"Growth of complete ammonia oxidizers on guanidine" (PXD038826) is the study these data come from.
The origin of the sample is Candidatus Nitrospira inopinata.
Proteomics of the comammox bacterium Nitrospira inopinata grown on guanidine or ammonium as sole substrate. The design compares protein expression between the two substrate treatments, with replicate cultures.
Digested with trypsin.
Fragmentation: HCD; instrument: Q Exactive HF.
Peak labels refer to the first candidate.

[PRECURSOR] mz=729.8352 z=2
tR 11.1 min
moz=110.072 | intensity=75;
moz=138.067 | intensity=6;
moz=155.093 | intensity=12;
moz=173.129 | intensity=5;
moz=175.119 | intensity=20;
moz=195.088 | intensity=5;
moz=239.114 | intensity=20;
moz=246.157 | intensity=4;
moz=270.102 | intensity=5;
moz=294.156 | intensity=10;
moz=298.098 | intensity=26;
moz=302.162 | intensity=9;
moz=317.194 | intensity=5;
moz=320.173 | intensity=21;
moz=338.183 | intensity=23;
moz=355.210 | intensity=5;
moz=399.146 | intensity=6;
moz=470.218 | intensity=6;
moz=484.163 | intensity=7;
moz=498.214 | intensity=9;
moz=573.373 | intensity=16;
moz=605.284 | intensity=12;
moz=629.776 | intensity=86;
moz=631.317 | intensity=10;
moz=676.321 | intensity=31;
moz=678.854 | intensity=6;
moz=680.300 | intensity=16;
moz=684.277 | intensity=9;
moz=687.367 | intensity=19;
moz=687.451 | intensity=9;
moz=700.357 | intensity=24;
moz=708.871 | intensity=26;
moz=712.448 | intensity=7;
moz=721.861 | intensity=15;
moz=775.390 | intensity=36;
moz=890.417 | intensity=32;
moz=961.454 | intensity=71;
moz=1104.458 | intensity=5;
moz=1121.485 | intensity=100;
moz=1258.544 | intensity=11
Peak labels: 110.072 immonium H; 173.129 a2; 175.119 y1; 239.114 internal-TH; 246.157 y2; 270.102 internal-HC[Carbamidomethyl]-CO; 298.098 internal-HC[Carbamidomethyl]; 317.194 y3; 320.173 b3-H2O; 338.183 b3; 399.146 internal-THC[Carbamidomethyl]; 470.218 a4; 484.163 internal-HC[Carbamidomethyl]AD; 498.214 b4; 605.284 y5; 629.776 y11++; 676.321 y6; 680.300 y12++; 684.277 b6; 775.390 y7; 890.417 y8; 961.454 y9; 1104.458 y10-NH3; 1121.485 y10; 1258.544 y11
Proposed peptide: VTHC[Carbamidomethyl]ADVAC[Carbamidomethyl]QAAR (99%)
Mods: carbamidomethylation on C4 and carbamidomethylation on C9
Formula: C57H95N21O20S2
Intensity explained: 78%
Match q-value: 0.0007
Source protein: Uncharacterized protein (NITINOP_1004, A0A0S4KUG9)
Position in protein: 586-598
Organism: Candidatus Nitrospira